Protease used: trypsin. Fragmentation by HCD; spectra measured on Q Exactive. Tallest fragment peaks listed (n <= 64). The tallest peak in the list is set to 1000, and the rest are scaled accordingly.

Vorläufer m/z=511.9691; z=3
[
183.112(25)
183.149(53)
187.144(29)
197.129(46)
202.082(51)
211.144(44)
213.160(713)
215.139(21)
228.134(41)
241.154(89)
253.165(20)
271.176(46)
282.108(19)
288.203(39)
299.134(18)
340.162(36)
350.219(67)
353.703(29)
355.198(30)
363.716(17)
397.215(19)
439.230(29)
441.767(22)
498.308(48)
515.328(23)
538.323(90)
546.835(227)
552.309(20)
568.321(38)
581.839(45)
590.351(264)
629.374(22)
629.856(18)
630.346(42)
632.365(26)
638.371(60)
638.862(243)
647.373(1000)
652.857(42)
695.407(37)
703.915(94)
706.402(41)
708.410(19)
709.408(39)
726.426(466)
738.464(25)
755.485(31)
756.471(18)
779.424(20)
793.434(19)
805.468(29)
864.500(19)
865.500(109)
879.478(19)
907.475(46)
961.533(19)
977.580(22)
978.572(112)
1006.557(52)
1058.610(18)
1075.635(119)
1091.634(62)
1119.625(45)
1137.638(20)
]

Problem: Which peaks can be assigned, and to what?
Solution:
ion	m/z
y2 +IR	288.203
y4 +QV	515.328
y5 +N	629.374
y6 +P	726.426
y6++	363.716
y7++ +R	441.767
y8++ +L	498.308
y9++ +P	546.835
y10++ +S	590.351
y11++ +N	647.373
y12++ +I	703.915
b2 +[Delta:H(2)C(2)]-TI	241.154
b3 +N	355.198
y2-NH3	271.176
y7-NH3	865.500
y9-NH3	1075.635
y9-NH3++	538.323
y10-NH3++	581.839
y11-H2O++	638.371
y11-NH3++	638.862
y12-NH3++	695.407
a2	213.160
PL-CO internal	183.149
NS internal	202.082
PL internal	211.144
IN internal	228.134
NSP internal	299.134
PNQ internal	340.162
PNQV internal	439.230
PLRPNQ internal	706.402

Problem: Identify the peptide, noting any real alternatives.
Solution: [Delta:H(2)C(2)]-TINSPLRPNQVIR
Probability: 0.85
Lower-ranked matches: nothing close

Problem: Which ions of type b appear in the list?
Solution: b2 and b3.

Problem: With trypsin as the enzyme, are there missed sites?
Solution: Zero.

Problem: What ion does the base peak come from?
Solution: The ion observed at m/z 647.373 is y11++. It represents the last 11 residues (NSPLRPNQVIR), charge 2+.